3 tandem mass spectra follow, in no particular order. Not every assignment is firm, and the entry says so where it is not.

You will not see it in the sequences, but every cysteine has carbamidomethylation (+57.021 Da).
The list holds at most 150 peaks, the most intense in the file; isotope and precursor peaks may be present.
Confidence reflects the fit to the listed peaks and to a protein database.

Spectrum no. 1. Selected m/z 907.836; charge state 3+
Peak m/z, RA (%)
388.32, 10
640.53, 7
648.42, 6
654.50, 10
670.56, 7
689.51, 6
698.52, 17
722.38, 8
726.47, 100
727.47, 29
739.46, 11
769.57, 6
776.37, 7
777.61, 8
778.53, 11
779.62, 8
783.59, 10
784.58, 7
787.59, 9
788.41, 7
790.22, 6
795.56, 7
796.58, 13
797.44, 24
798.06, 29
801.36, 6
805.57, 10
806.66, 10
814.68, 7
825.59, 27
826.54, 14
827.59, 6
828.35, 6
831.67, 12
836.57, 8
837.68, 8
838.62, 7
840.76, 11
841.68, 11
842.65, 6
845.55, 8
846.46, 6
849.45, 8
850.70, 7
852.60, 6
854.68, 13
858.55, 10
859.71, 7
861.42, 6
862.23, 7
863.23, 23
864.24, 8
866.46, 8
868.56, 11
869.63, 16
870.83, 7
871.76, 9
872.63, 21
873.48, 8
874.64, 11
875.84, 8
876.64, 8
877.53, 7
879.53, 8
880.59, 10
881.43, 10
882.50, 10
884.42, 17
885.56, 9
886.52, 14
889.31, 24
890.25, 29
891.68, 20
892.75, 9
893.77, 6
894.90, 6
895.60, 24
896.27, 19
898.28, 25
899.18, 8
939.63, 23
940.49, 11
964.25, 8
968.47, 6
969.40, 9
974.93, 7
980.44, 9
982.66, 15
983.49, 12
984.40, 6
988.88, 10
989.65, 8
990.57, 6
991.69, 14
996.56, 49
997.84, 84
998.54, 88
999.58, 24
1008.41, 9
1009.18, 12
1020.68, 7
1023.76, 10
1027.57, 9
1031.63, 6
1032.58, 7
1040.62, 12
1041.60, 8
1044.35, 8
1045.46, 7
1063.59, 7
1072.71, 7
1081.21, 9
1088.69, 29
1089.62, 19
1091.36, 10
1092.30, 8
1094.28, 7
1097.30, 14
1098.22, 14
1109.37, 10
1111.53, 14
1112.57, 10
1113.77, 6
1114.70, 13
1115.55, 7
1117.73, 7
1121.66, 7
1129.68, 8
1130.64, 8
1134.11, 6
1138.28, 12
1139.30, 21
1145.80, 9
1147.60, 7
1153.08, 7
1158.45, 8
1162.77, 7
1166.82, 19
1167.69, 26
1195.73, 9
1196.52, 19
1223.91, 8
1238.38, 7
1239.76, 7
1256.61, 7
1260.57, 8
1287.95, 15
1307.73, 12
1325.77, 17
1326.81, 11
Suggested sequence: unknown
Neutral mass: 2720.486 Da

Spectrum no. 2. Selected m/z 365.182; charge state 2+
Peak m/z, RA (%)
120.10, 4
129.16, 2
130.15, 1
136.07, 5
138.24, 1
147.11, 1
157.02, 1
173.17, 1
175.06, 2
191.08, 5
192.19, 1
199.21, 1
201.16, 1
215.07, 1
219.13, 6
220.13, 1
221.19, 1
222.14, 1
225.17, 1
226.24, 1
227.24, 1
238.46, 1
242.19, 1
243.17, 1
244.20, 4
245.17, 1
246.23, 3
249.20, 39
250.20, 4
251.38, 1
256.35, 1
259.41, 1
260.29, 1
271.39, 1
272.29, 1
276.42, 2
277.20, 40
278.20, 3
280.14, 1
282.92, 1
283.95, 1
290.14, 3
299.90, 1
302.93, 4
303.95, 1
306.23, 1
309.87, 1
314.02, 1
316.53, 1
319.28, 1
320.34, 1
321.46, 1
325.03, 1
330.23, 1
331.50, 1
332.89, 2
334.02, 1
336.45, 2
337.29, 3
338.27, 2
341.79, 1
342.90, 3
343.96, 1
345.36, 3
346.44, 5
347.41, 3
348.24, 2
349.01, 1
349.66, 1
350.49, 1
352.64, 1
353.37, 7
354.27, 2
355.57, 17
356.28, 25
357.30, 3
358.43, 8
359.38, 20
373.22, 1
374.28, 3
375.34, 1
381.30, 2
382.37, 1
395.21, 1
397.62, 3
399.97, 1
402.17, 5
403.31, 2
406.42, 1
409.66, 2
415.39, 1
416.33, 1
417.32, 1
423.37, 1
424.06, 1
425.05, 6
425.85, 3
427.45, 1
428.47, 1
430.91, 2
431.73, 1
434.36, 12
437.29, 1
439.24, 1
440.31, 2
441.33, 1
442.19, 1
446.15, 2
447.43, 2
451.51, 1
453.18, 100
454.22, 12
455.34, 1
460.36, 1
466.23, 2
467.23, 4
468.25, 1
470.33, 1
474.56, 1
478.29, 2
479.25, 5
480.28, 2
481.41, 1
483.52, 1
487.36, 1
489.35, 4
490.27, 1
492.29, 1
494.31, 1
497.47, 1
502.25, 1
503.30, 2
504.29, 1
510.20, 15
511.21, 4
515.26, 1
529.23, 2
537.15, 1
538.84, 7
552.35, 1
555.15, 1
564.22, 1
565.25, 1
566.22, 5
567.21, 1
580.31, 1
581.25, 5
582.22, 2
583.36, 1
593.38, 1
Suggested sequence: none found
Neutral mass: 728.349 Da

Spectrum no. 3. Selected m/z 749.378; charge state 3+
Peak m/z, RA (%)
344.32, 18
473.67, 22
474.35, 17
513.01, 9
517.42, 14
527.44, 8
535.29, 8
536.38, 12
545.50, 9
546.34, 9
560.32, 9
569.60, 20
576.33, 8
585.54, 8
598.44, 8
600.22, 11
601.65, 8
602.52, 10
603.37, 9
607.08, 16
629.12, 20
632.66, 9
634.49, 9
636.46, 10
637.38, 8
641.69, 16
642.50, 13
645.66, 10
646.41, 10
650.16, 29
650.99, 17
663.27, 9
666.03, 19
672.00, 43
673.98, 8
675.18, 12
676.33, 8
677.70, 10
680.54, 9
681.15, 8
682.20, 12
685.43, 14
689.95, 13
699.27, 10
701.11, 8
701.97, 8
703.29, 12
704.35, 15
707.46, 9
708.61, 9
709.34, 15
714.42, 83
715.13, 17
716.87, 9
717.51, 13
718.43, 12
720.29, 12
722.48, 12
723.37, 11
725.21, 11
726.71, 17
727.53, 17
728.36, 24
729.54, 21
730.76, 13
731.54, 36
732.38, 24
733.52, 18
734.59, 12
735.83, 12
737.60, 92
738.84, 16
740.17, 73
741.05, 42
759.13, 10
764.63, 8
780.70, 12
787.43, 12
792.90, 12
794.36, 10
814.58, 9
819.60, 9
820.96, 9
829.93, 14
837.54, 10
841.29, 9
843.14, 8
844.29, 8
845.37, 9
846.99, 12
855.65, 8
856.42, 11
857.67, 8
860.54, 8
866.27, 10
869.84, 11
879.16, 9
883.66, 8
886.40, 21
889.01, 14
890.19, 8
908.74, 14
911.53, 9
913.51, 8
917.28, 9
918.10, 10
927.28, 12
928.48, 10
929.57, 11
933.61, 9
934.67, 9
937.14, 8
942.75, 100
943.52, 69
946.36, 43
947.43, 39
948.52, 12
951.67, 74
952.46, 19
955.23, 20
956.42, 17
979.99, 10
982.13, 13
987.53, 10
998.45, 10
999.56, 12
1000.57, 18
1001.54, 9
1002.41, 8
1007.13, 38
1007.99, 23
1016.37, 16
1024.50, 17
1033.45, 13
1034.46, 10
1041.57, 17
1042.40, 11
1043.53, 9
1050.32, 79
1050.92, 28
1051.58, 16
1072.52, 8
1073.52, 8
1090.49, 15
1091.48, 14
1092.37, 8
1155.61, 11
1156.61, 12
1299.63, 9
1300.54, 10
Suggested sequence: unknown
Neutral mass: 2245.112 Da

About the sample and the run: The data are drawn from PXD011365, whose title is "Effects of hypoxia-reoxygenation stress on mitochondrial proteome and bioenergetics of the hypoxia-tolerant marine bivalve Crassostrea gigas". Species sampled: Magallana gigas. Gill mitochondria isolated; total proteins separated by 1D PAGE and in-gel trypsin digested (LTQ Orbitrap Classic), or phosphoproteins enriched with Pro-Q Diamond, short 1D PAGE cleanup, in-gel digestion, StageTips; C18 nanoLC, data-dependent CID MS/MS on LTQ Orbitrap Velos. The digest was prepared with trypsin. Expect fragment mass errors of up to 0.5 m/z.